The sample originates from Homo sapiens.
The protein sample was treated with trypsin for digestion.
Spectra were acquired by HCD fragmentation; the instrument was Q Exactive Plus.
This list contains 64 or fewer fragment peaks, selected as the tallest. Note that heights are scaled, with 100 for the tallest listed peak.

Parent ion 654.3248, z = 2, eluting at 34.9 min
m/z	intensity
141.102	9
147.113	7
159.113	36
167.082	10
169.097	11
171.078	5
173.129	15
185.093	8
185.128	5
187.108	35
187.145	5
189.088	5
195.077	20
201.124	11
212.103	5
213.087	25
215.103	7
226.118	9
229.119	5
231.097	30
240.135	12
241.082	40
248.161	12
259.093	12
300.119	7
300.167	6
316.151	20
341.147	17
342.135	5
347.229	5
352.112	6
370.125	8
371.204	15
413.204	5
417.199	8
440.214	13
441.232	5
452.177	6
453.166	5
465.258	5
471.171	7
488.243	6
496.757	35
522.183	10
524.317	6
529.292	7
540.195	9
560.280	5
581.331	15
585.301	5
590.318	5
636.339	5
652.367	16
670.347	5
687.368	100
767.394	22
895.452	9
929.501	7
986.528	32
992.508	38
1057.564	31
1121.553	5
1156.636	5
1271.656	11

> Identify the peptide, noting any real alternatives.
#1 SVEPQDAGPLER(+10)	0.99

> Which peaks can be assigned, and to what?
185.128 y1, 581.331 y5, 652.367 y6, 767.394 y7, 895.452 y8, 992.508 y9, 496.757 y9^2, 1121.553 y10, 187.108 b2, 316.151 b3, 413.204 b4, 488.243 y9-NH3^2, 169.097 b2-H2O, 159.113 a2, 226.118 internal AGP, 341.147 internal PQD